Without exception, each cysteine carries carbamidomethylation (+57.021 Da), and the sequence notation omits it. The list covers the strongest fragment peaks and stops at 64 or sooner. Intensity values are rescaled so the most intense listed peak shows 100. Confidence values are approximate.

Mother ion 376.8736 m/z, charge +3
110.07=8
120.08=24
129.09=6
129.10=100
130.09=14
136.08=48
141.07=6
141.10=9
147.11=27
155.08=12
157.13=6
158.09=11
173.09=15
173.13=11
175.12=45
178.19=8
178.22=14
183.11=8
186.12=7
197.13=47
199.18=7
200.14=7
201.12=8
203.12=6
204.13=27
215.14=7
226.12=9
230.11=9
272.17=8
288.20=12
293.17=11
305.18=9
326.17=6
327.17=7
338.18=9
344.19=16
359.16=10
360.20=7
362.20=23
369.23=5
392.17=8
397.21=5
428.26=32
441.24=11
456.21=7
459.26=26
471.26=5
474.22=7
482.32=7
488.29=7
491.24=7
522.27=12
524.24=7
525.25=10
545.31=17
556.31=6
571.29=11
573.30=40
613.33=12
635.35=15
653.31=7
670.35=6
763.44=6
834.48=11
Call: GVLM(+15.99)VGPPGTGK (prob. 99%)
Chemical formula: C49H85N13O15S
Monoisotopic mass: 1127.6009 Da
Precursor mass error: -1.7 ppm
Share of listed intensity explained: 40%
Cleavages seen: 7 of 11
Measured neutral mass: 1127.599 Da
Residues whose order the peaks leave open: G1-V5
Peak identities: {"129.10": "a2", "130.09": "y1-NH3", "147.11": "y1", "173.09": "y4-NH3++", "186.12": "y2-H2O", "204.13": "y2", "305.18": "y3", "344.19": "y4-H2O", "360.20": "internal VLM(+15.99)", "362.20": "y4", "441.24": "y5-H2O", "459.26": "y5", "545.31": "a6", "556.31": "y6", "573.30": "b6", "613.33": "y7", "670.35": "b7"}

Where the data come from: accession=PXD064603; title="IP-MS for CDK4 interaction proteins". In terms of species, the sample is from Homo sapiens. Sample conditions: strain: HEK-293T; material: cells; genotype: Flag-CDK4 overexpression; treatment: anti-Flag immunoprecipitation; time: 48 h after transfection; extract: Flag M2-agarose pull-down, SDS-PAGE. The digestion used trypsin. Measured on Orbitrap Fusion Lumos (HCD).